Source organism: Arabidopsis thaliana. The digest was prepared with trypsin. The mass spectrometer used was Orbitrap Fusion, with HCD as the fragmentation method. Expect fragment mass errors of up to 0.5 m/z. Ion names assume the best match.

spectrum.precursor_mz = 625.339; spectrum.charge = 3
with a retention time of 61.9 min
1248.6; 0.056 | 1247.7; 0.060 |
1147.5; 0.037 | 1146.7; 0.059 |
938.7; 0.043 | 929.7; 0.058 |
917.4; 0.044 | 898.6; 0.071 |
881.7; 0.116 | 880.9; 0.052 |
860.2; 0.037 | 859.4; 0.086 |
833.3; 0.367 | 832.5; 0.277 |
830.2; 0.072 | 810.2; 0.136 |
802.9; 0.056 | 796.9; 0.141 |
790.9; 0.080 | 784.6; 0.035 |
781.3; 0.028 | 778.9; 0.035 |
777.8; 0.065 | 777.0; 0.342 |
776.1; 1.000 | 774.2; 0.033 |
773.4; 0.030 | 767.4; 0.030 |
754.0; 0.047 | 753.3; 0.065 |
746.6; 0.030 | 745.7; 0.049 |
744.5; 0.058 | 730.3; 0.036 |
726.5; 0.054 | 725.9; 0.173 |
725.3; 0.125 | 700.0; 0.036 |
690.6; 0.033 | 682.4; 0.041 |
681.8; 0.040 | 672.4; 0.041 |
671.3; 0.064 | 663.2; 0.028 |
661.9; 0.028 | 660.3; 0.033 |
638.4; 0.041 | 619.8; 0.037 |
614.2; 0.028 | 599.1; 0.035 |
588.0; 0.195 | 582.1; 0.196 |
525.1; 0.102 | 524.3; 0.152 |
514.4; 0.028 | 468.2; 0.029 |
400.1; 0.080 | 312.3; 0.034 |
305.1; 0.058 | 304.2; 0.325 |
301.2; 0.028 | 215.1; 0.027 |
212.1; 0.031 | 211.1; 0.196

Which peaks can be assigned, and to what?
m/z 211.1: b2
m/z 304.2: y2
m/z 524.3: y8 2+
m/z 582.1: y9 2+
m/z 588.0: y15 3+
m/z 638.4: y10 2+
m/z 681.8: y11 2+
m/z 725.3: y12 2+
m/z 776.1: y13 2+
m/z 832.5: y14 2+
m/z 880.9: y15 2+
m/z 917.4: y7-NH3

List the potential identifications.
LPITSSLDIYVPRDER 0.99

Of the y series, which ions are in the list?
y2, y8, y9, y10, y11, y12, y13, y14 and y15.

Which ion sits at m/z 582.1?
The m/z 582.1 peak is y9 2+, meaning the last 9 residues (DIYVPRDER), charge 2+.

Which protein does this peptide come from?
Linoleate 9S-lipoxygenase 1 (LOX1, Q06327), residues 248 to 263; the same sequence is also encoded elsewhere (other genes: 2).